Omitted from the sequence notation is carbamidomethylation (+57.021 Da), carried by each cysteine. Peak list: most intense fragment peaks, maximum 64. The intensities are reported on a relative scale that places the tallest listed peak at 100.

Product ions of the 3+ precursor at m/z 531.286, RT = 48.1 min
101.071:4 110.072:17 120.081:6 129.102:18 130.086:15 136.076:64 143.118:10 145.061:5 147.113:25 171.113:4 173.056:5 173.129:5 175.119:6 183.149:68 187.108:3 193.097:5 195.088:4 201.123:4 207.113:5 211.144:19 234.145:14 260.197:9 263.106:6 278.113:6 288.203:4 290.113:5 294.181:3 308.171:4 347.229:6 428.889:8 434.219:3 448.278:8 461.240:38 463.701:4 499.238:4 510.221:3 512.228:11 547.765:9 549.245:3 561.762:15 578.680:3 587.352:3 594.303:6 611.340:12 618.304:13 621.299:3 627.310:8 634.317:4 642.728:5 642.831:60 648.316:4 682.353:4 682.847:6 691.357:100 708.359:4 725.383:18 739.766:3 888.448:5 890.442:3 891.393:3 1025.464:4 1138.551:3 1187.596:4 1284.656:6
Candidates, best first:
1. PLPPGEEERNNVLK 90%
PTMs: none; Matched intensity: 54%; Source protein: Zinc finger protein 185 (ZNF185, O15231); Protein's organism: Homo sapiens
What each peak is: y12(2+) 691.357, a2 183.149, y11(2+) 642.831, y12(3+) 461.240, y1 147.113, b2 211.144, y1-18 129.102, y1-17 130.086, y2 260.197, y11(3+) 428.889, y12-17(2+) 682.847, y11 1284.656, y10(2+) 594.303, y12-18(2+) 682.353, y10 1187.596, y11-17(2+) 634.317, y5(2+) 294.181, int PPGEE 510.221, y5 587.352

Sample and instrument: The material is from Homo sapiens. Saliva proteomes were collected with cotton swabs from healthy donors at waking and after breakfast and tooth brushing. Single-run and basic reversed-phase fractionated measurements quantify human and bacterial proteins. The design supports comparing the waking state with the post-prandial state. Conditions of this sample: material: saliva; clinical group: healthy; fraction: 7. Protease: trypsin. Acquired with HCD fragmentation.